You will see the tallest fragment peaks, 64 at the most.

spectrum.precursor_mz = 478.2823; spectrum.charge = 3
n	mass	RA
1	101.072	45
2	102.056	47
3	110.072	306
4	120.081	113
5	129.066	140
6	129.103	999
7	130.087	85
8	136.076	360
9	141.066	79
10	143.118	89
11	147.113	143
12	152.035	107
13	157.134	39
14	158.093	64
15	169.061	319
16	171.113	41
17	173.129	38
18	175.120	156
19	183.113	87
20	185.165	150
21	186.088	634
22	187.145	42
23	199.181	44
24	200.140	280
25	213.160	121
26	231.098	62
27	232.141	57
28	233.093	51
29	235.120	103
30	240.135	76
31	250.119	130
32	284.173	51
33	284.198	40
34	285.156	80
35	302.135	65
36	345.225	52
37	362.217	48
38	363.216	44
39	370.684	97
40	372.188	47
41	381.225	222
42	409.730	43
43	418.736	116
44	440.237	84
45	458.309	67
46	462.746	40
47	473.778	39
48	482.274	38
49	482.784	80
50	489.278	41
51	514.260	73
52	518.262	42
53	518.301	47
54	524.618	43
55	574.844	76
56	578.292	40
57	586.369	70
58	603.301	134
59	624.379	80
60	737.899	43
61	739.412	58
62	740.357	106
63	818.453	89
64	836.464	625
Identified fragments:
mz,ion
147.11,y1
284.17,y2
381.23,y3
482.27,y4
739.41,y7
836.46,y8
418.74,y8²⁺
482.78,y9²⁺
518.30,y10²⁺
574.84,y11²⁺
624.38,y12²⁺
186.09,b2
285.16,b3
129.10,y1-H2O
130.09,y1-NH3
363.22,y3-H2O
818.45,y8-H2O
409.73,y8-H2O²⁺
473.78,y9-H2O²⁺
169.06,b2-NH3
158.09,a2
185.17,int. VL-CO
200.14,int. AK
213.16,int. VL
235.12,int. PH
284.20,int. VLA
101.07,imm(Q)
110.07,imm(H)
Suggested sequence: GQVLAKPGSITPHK - 0.99
Modified residues: none; Molecular formula: C64H109N19O18; Calculated monoisotopic mass: 1431.8198 Da; Error: +3.7 ppm; Share of listed intensity explained: 64%; Precursor neutral mass: 1431.825 Da; Stretches of unproven order: G1-Q2, G8-I10

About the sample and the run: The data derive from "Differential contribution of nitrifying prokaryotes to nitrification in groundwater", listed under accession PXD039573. Proteolysis: trypsin. Spectra from Q Exactive HF, fragmentation method HCD.